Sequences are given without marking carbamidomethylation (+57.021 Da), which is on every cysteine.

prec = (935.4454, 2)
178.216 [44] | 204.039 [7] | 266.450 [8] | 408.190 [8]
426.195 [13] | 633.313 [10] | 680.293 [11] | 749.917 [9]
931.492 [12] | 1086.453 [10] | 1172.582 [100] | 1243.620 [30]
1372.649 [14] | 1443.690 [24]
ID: GGSPGAAEAPGSAQVAGLCGR, 0.90
PTMs: only the fixed ones | Formula: C75H124N26O28S | Calculated mass: 1868.8799 Da | Backbone bonds with an ion: 6 of 20 | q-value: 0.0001 | Source protein: Amyloid beta precursor like protein 1 (APLP1, P51693) | Position in protein: 42-62 | Protein's organism: Homo sapiens | Neutral mass: 1868.876 Da | Order taken from the database: G1-A6, P10-S12, A13-V15, A16-R21
Fragment assignments: 426.195 [PGAAE internal], 633.313 [y6], 680.293 [b9-18], 931.492 [y9], 1172.582 [y12], 1243.620 [y13], 1372.649 [y14], 1443.690 [y15]

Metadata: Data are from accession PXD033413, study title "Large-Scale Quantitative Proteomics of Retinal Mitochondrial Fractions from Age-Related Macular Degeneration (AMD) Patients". Species sampled: Homo sapiens. Recorded for this sample: material: retinal pigment epithelium, organelle-enriched fraction; clinical group: no AMD (Minnesota Grading System stage 1). Proteins were cut into peptides with trypsin. The instrument used was Orbitrap Fusion Lumos.